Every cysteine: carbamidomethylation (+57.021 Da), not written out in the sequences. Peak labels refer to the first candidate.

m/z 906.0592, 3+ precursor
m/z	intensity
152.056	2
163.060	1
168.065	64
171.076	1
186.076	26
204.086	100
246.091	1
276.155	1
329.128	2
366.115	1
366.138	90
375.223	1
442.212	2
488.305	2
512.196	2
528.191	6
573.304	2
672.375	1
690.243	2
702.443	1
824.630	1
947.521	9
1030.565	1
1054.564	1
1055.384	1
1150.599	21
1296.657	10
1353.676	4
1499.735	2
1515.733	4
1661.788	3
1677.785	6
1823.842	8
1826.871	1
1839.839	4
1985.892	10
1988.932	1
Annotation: 168.065 = oxonium HexNAc-2H2O, 186.076 = oxonium HexNAc-H2O, 204.086 = oxonium HexNAc, 246.091 = b2, 276.155 = y2, 329.128 = b3-H2O, 366.138 = oxonium HexHexNAc, 375.223 = y3, 442.212 = b4-H2O, 488.305 = y4, 512.196 = oxonium HexHexNAcFuc, 528.191 = oxonium Hex2HexNAc, 573.304 = b5, 672.375 = b6, 702.443 = y6, 947.521 = Y0, 1150.599 = Y1, 1296.657 = Y1+Fuc, 1353.676 = Y2, 1499.735 = Y2+Fuc, 1515.733 = Y3, 1677.785 = Y4, 1839.839 = Y5
Rank 1: N(HexNAc4Hex5Fuc1)MTLLVEK
Est. probability: 0.90
Other possibilities: none close
Modifications: an N-glycan of composition HexNAc4Hex5Fuc1 on N1 | Monoisotopic mass: 2715.1553 Da | Precursor error: +0.2 ppm | Matched intensity: 91% | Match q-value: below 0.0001 | Measured neutral mass: 2715.156 Da

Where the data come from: For digestion, trypsin was used. Frag. method: HCD.